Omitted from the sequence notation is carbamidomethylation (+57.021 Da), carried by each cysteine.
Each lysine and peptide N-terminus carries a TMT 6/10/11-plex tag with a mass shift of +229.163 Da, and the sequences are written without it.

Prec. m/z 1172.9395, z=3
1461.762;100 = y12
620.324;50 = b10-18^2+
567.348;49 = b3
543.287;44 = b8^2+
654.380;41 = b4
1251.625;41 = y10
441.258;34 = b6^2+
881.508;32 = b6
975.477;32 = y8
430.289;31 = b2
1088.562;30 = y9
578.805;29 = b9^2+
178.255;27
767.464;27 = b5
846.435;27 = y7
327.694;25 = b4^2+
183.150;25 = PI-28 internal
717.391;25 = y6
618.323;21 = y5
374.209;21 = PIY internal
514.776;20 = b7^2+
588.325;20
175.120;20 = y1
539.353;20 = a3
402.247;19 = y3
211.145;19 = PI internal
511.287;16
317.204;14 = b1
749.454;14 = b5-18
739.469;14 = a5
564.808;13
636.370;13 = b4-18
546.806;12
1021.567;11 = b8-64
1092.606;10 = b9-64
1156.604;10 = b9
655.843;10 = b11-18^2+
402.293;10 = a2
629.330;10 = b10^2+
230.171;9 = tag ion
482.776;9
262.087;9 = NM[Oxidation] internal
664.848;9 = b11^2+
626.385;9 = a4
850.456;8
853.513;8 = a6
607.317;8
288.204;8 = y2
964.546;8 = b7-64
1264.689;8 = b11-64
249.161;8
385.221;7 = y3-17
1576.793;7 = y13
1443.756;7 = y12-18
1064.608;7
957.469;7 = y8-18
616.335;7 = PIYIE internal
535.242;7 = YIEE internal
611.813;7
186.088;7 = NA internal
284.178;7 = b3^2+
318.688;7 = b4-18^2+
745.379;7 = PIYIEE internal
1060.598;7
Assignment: SLHSINM[Oxidation]GATAVGTGLNADPIYIEEVSENLR
How sure: secure
Molecular formula: C148[13C]4H247N40[15N]O52S | Theoretical neutral mass: 3515.7769 Da | Bonds covered: 22 of 30 | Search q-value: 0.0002 | Protein match: Aspartate ammonia-lyase (Dhaf_4355, B8FVF8) | Protein positions: 217-247 | Protein's organism: Desulfitobacterium hafniense | Measured neutral mass: 3515.797 Da | Order not fixed by the main ion series: V12-A18, P20-I21, S27-E28

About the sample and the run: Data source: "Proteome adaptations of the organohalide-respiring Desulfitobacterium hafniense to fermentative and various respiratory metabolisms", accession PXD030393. organism=Desulfitobacterium hafniense DCB-2. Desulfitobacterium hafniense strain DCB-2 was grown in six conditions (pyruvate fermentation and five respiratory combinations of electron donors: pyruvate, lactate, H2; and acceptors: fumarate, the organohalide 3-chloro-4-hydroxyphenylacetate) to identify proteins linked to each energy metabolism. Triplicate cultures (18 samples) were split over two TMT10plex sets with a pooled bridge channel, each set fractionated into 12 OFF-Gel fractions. Conditions of this sample: strain: DCB-2; material: cells; extract: OFF-Gel peptide fraction; fraction: 02. Proteolysis: trypsin. Mass spectrometer Orbitrap Fusion Lumos, fragmentation HCD.